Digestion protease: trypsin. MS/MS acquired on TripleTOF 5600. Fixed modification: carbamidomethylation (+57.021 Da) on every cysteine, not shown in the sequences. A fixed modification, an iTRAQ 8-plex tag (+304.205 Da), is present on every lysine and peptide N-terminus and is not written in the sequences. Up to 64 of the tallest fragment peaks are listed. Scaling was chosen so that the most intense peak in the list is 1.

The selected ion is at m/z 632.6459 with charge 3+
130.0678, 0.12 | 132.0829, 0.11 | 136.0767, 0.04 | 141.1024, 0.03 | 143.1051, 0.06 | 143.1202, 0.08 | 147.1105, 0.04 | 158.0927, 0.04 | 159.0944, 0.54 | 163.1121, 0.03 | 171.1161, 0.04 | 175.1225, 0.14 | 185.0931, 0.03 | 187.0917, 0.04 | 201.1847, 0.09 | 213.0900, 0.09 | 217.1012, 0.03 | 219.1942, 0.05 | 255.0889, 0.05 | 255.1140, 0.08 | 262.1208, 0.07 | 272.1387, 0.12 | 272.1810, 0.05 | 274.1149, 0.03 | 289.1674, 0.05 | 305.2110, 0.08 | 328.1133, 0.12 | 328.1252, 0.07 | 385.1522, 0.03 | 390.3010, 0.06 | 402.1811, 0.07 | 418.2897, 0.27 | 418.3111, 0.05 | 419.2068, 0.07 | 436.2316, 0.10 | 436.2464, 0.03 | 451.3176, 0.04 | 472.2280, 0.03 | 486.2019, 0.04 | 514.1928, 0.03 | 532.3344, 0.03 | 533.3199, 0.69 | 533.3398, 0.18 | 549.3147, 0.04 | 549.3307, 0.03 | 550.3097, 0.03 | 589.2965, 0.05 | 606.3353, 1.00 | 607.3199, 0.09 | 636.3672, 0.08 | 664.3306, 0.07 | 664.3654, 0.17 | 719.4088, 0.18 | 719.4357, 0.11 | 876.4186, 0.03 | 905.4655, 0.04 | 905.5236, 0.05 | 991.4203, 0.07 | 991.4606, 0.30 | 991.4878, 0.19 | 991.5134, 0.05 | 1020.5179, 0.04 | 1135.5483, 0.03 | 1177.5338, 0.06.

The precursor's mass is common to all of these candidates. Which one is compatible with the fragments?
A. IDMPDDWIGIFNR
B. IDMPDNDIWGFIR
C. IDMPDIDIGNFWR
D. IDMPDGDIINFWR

Option A: IDMPDDWIGIFNR. In terms of matched b and y ions, the counts are 12 for A, 5 for B, 5 for C and 5 for D.

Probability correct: 99%
Labelled peaks:
m/z 158.0927: y1-NH3
m/z 159.0944: Imm-W
m/z 272.1387: y2-NH3
m/z 289.1674: y2
m/z 305.2110: whole tag
m/z 328.1133: internal-PDD
m/z 390.3010: a1
m/z 418.2897: b1
m/z 419.2068: y3-NH3
m/z 436.2316: y3
m/z 514.1928: internal-PDDW
m/z 533.3199: b2
m/z 549.3147: y4
m/z 589.2965: y5-NH3
m/z 606.3353: y5
m/z 636.3672: a3
m/z 664.3654: b3
m/z 719.4088: y6
m/z 991.4606: b6
m/z 1020.5179: y8
m/z 1135.5483: y9
m/z 1177.5338: b7